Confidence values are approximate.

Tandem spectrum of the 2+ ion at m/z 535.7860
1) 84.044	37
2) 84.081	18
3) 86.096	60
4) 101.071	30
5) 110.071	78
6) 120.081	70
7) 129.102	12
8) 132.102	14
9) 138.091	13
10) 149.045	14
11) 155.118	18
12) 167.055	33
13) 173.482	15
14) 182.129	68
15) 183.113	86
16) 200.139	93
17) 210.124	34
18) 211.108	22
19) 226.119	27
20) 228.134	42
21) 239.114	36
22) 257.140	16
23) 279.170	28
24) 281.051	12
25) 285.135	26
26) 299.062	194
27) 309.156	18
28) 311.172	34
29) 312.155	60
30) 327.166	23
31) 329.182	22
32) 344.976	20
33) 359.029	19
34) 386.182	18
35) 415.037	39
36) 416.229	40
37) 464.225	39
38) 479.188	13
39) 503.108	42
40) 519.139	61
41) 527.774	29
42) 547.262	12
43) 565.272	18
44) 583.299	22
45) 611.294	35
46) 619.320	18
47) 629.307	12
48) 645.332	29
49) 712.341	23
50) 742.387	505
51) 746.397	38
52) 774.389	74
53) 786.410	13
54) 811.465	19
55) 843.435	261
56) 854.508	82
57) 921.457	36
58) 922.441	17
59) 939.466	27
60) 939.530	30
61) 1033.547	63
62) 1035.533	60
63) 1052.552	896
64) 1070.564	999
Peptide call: QVTPQTHFI
Probability correct: 0.99
Alternative assignments: nothing close
Modified residues: none
Error: +1.7 ppm
Intensity explained: 56%
Bond coverage: 6 of 8
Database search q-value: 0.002
Taxon: Homo sapiens
Observed mass: 1069.557 Da
Residues whose order the peaks leave open: Q1-V2, Q5-T6
Fragment matches: imm(Q-NH3) 84.044; imm(L/I) 86.096; a1 101.071; imm(H) 110.071; imm(F) 120.081; y1 132.102; a2 200.139; b2-H2O 210.124; b2-NH3 211.108; b2 228.134; y2 279.170; int. TPQ-H2O 309.156; b3-H2O 311.172; b3-NH3 312.155; int. TPQ 327.166; b3 329.182; int. THF 386.182; y3 416.229; int. PQTH 464.225; int. PQTHF 611.294; y5 645.332; y6 742.387; b7-H2O 774.389; y7 843.435; b8-H2O 921.457; b8-NH3 922.441; b8 939.466; precursor 1070.564

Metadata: Species sampled: Homo sapiens. The sample: run type: fraction series; strain: SK-N-MC expressing HLA-A*02:01; material: cells; health: Ewing sarcoma; treatment: untreated; extract: HLA class I peptides (bb7.2 immunoprecipitation); fraction: 8. No protease step here; the peptides were measured undigested. The instrument was Orbitrap Fusion.